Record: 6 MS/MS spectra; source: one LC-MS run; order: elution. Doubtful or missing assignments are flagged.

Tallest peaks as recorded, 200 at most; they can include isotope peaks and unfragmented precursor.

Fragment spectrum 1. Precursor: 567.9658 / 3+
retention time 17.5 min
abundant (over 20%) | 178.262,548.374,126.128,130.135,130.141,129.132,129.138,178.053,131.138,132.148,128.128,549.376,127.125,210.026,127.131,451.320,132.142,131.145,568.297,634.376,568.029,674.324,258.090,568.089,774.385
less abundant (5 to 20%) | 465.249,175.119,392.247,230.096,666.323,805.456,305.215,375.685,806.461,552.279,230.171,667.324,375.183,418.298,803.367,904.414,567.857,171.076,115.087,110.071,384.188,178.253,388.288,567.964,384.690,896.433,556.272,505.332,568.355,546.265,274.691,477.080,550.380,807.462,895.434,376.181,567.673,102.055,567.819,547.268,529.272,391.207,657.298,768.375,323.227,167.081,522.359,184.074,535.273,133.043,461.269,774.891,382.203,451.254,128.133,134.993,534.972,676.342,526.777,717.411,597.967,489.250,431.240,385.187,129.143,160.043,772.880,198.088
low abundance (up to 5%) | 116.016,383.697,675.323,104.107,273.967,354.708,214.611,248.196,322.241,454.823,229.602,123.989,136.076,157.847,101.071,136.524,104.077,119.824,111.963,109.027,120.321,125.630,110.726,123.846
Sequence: [TMTpro]-SC[Carbamidomethyl]NTQPC[Carbamidomethyl]PK[TMTpro] isolated at M+2 99%
Assigned peaks:
| m/z | ion |
|---|---|
| 101.071 | imm Q |
| 126.128 | tag reporter |
| 127.125 | tag reporter |
| 127.131 | tag reporter |
| 128.128 | tag reporter |
| 128.133 | tag reporter |
| 129.132 | tag reporter |
| 129.138 | tag reporter |
| 129.143 | tag reporter |
| 130.135 | tag reporter |
| 130.141 | tag reporter |
| 131.138 | tag reporter |
| 131.145 | tag reporter |
| 132.142 | tag reporter |
| 132.148 | tag reporter |
| 133.043 | imm C(cam) |
| 274.691 | y2++ |
| 305.215 | cleaved tag |
| 354.708 | y3++ |
| 392.247 | b1 |
| 451.320 | y1 |
| 548.374 | y2 |
| 549.376 | y2 iso1 |
| 550.380 | y2 iso2 |
| 552.279 | b2 |
| 666.323 | b3 |
| 667.324 | b3 iso1 |
| 805.456 | y4 |
| 806.461 | y4 iso1 |
| 807.462 | y4 iso2 |
| 895.434 | b5 |
| 896.433 | b5 iso1 |

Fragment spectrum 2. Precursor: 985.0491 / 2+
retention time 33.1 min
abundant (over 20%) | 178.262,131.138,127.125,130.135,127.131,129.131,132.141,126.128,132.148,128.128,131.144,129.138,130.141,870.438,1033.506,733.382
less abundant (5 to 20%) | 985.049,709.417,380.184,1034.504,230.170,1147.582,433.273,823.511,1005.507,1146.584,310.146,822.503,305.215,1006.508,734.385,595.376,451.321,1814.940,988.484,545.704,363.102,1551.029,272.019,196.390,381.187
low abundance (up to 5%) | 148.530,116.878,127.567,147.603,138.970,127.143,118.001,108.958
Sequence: [TMTpro]-QQGDHYILNGSK[TMTpro] isolated at M+1 99%
Assigned peaks:
| m/z | ion |
|---|---|
| 126.128 | tag reporter |
| 127.125 | tag reporter |
| 127.131 | tag reporter |
| 128.128 | tag reporter |
| 129.131 | tag reporter |
| 129.138 | tag reporter |
| 130.135 | tag reporter |
| 130.141 | tag reporter |
| 131.138 | tag reporter |
| 131.144 | tag reporter |
| 132.141 | tag reporter |
| 132.148 | tag reporter |
| 305.215 | cleaved tag |
| 433.273 | b1 |
| 451.321 | y1 |
| 595.376 | y3 |
| 709.417 | y4 |
| 733.382 | b4 |
| 734.385 | b4 iso1 |
| 822.503 | y5 |
| 823.511 | y5 iso1 |
| 870.438 | b5 |
| 1005.507 | a6 |
| 1006.508 | a6 iso1 |
| 1033.506 | b6 |
| 1034.504 | b6 iso1 |
| 1146.584 | b7 |
| 1147.582 | b7 iso1 |

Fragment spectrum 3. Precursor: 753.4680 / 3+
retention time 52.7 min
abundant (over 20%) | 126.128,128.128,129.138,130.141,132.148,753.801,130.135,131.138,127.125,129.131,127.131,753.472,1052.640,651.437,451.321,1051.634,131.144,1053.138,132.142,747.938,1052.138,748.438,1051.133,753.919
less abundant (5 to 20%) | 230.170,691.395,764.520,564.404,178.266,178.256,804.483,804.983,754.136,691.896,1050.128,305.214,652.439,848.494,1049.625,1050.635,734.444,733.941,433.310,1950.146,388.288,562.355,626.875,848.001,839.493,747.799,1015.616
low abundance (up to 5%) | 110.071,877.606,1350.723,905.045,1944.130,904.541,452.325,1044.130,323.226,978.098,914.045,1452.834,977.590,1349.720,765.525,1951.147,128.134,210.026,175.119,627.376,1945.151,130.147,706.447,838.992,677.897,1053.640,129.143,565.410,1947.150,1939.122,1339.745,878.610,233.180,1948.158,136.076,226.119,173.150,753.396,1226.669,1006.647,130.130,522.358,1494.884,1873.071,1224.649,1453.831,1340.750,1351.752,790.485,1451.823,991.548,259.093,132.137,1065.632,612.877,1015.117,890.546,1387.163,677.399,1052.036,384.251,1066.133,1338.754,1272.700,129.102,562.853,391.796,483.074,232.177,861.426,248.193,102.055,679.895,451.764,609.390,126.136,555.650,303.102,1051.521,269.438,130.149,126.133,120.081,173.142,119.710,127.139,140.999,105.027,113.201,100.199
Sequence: [TMTpro]-KK[TMTpro]EEEELISLK[TMTpro] 80%; K[TMTpro]K[TMTpro]EEEELISLK[TMTpro] 15%
Assigned peaks for the first candidate:
| m/z | ion |
|---|---|
| 102.055 | imm E |
| 126.128 | tag reporter |
| 126.133 | tag reporter |
| 126.136 | tag reporter |
| 127.125 | tag reporter |
| 127.131 | tag reporter |
| 127.139 | tag reporter |
| 128.128 | tag reporter |
| 128.134 | tag reporter |
| 129.131 | tag reporter |
| 129.138 | tag reporter |
| 129.143 | tag reporter |
| 130.130 | tag reporter |
| 130.135 | tag reporter |
| 130.141 | tag reporter |
| 130.147 | tag reporter |
| 131.138 | tag reporter |
| 131.144 | tag reporter |
| 132.137 | tag reporter |
| 132.142 | tag reporter |
| 132.148 | tag reporter |
| 259.093 | int EE |
| 305.214 | cleaved tag |
| 433.310 | b1 |
| 451.321 | y1 |
| 452.325 | y1 iso1 |
| 562.355 | b4++ |
| 562.853 | b4++ iso1 |
| 564.404 | y2 |
| 565.410 | y2 iso1 |
| 626.875 | b5++ |
| 627.376 | b5++ iso1 |
| 651.437 | y3 |
| 652.439 | y3 iso1 |
| 691.395 | b6++ |
| 691.896 | b6++ iso1 |
| 747.799 | parent-NH3+++ |
| 747.938 | b7++ |
| 748.438 | b7++ iso1 |
| 764.520 | y4 |
| 765.525 | y4 iso1 |
| 804.483 | b8++ |
| 804.983 | b8++ iso1 |
| 838.992 | b9-H2O++ |
| 839.493 | b9-NH3++ |
| 848.001 | b9++ |
| 877.606 | y5 |
| 878.610 | y5 iso1 |
| 904.541 | b10++ |
| 905.045 | b10++ iso1 |
| 1006.647 | y6 |
| 1494.884 | b7 |

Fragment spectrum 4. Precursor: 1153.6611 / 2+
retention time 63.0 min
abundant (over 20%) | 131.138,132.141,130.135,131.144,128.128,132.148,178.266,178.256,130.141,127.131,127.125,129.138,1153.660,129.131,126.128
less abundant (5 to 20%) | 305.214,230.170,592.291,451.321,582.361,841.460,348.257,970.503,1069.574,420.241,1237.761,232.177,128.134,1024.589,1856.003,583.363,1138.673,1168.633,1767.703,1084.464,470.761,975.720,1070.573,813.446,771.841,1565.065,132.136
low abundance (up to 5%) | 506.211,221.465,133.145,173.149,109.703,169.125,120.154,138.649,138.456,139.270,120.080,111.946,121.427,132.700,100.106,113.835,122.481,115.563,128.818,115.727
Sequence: [TMTpro]-DGDK[TMTpro]LVVEC[Carbamidomethyl]VMK[TMTpro] isolated at M+1 99%
Assigned peaks:
| m/z | ion |
|---|---|
| 126.128 | tag reporter |
| 127.125 | tag reporter |
| 127.131 | tag reporter |
| 128.128 | tag reporter |
| 128.134 | tag reporter |
| 129.131 | tag reporter |
| 129.138 | tag reporter |
| 130.135 | tag reporter |
| 130.141 | tag reporter |
| 131.138 | tag reporter |
| 131.144 | tag reporter |
| 132.136 | tag reporter |
| 132.141 | tag reporter |
| 132.148 | tag reporter |
| 133.145 | tag reporter |
| 305.214 | cleaved tag |
| 420.241 | b1 |
| 451.321 | y1 |
| 582.361 | y2 |
| 583.363 | y2 iso1 |
| 592.291 | b3 |
| 841.460 | y4 |
| 970.503 | y5 |
| 1024.589 | b4 |
| 1069.574 | y6 |
| 1070.573 | y6 iso1 |
| 1168.633 | y7 |

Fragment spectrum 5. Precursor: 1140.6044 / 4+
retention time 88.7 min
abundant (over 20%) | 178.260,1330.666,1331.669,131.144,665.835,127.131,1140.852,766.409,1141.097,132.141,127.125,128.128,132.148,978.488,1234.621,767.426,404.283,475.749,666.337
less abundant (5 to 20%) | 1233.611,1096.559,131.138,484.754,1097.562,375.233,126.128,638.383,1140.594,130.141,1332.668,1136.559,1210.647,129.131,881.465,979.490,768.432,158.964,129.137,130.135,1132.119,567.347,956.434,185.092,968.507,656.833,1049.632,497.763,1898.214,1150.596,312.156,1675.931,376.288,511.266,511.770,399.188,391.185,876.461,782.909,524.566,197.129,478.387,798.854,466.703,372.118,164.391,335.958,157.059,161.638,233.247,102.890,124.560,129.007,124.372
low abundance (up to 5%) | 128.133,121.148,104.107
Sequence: [TMTpro]-VYAENSAGLSSPSDPSK[TMTpro]FTLAVSPVDPPGTPDYIDVTR isolated at M+1 90%
Assigned peaks:
| m/z | ion |
|---|---|
| 126.128 | tag reporter |
| 127.125 | tag reporter |
| 127.131 | tag reporter |
| 128.128 | tag reporter |
| 128.133 | tag reporter |
| 129.131 | tag reporter |
| 129.137 | tag reporter |
| 130.135 | tag reporter |
| 130.141 | tag reporter |
| 131.138 | tag reporter |
| 131.144 | tag reporter |
| 132.141 | tag reporter |
| 132.148 | tag reporter |
| 185.092 | int SP |
| 197.129 | int PV |
| 312.156 | int PVD |
| 375.233 | y3 |
| 376.288 | a1 |
| 399.188 | int SPVD |
| 404.283 | b1 |
| 567.347 | b2 |
| 638.383 | b3 |
| 656.833 | y12-H2O++ |
| 665.835 | y12++ |
| 666.337 | y12++ iso1 |
| 766.409 | y6 |
| 767.426 | b4 |
| 768.432 | b4 iso1 |
| 881.465 | b5 |
| 968.507 | b6 |
| 978.488 | y8 |
| 979.490 | y8 iso1 |
| 1096.559 | b8 |
| 1097.562 | b8 iso1 |
| 1136.559 | y10 |
| 1233.611 | y11 |
| 1234.621 | y11 iso1 |
| 1330.666 | y12 |
| 1331.669 | y12 iso1 |
| 1332.668 | y12 iso2 |

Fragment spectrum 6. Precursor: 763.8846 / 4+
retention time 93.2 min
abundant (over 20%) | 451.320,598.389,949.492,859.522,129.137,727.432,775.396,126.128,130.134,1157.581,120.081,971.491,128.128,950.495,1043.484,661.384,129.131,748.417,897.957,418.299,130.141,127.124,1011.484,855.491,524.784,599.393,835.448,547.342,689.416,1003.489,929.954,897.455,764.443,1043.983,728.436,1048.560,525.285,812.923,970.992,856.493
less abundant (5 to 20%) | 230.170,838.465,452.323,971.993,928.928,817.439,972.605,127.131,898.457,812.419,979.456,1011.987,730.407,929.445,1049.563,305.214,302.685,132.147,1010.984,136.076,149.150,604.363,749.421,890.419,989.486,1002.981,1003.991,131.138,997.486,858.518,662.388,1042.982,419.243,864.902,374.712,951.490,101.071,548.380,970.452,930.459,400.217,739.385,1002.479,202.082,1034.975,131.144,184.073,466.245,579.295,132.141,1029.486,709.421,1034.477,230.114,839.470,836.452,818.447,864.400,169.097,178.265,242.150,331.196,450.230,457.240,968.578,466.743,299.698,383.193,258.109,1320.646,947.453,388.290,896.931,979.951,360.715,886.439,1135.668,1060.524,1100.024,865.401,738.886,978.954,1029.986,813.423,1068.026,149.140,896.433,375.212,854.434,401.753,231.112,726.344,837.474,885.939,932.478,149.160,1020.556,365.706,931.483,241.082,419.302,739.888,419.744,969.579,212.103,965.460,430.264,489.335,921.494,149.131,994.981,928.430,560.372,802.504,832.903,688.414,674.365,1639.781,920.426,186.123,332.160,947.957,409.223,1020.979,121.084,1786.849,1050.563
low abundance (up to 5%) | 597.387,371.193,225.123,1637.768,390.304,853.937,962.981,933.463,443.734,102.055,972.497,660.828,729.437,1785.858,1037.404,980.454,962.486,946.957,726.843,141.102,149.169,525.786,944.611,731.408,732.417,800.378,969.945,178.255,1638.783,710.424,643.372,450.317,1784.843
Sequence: [TMTpro]-IEGGSSNVFSM[Oxidation]FEQTQIQEFK[TMTpro] plus a sodium ion in place of a proton (+21.982 Da), site not determined 90%
Assigned peaks:
| m/z | ion |
|---|---|
| 101.071 | imm Q |
| 102.055 | imm E |
| 120.081 | imm F |
| 121.084 | imm F iso1 |
| 126.128 | tag reporter |
| 127.124 | tag reporter |
| 127.131 | tag reporter |
| 128.128 | tag reporter |
| 129.131 | tag reporter |
| 129.137 | tag reporter |
| 130.134 | tag reporter |
| 130.141 | tag reporter |
| 131.138 | tag reporter |
| 131.144 | tag reporter |
| 132.141 | tag reporter |
| 132.147 | tag reporter |
| 184.073 | int SN-H2O |
| 202.082 | int SN |
| 212.103 | int QT-H2O |
| 230.114 | int QT |
| 242.150 | int QI |
| 258.109 | int QE |
| 299.698 | y2++ |
| 305.214 | cleaved tag |
| 371.193 | int IQE |
| 390.304 | a1 |
| 418.299 | b1 |
| 419.243 | y4-H2O++ |
| 419.302 | b1 iso1 |
| 419.744 | y4-H2O++ iso1 |
| 451.320 | y1 |
| 452.323 | y1 iso1 |
| 547.342 | b2 |
| 598.389 | y2 |
| 599.393 | y2 iso1 |
| 604.363 | b3 |
| 643.372 | b4-H2O |
| 661.384 | b4 |
| 662.388 | b4 iso1 |
| 709.421 | y3-H2O |
| 710.424 | y3-H2O iso1 |
| 727.432 | y3 |
| 728.436 | y3 iso1 |
| 729.437 | y3 iso2 |
| 730.407 | b5-H2O |
| 731.408 | b5-H2O iso1 |
| 738.886 | y9++ |
| 739.385 | y9++ iso1 |
| 739.888 | y9++ iso2 |
| 748.417 | b5 |
| 749.421 | b5 iso1 |
| 812.419 | y10++ |
| 812.923 | y10++ iso1 |
| 813.423 | y10++ iso2 |
| 817.439 | b6-H2O |
| 818.447 | b6-H2O iso1 |
| 835.448 | b6 |
| 836.452 | b6 iso1 |
| 837.474 | y4-H2O |
| 838.465 | y4-NH3 |
| 839.470 | y4-NH3 iso1 |
| 853.937 | y11-CH4SO++ |
| 854.434 | y11-CH4SO++ iso1 |
| 855.491 | y4 |
| 856.493 | y4 iso1 |
| 885.939 | y11++ |
| 886.439 | y11++ iso1 |
| 897.455 | y12-CH4SO++ |
| 897.957 | y12-CH4SO++ iso1 |
| 898.457 | y12-CH4SO++ iso2 |
| 921.494 | a7 |
| 929.445 | y12++ |
| 929.954 | y12++ iso1 |
| 930.459 | y12++ iso2 |
| 931.483 | b7-H2O |
| 932.478 | b7-H2O iso1 |
| 949.492 | b7 |
| 950.495 | b7 iso1 |
| 951.490 | b7 iso2 |
| 968.578 | y5 |
| 969.579 | y5 iso1 |
| 1048.560 | b8 |
| 1049.563 | b8 iso1 |
| 1050.563 | b8 iso2 |

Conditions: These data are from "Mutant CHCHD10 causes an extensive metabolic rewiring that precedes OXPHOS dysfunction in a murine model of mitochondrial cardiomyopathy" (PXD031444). The material is from Mus musculus. Sample conditions: material: heart. The peptides result from digestion with trypsin. MS2 spectra: HCD, acquired on Orbitrap Fusion Lumos.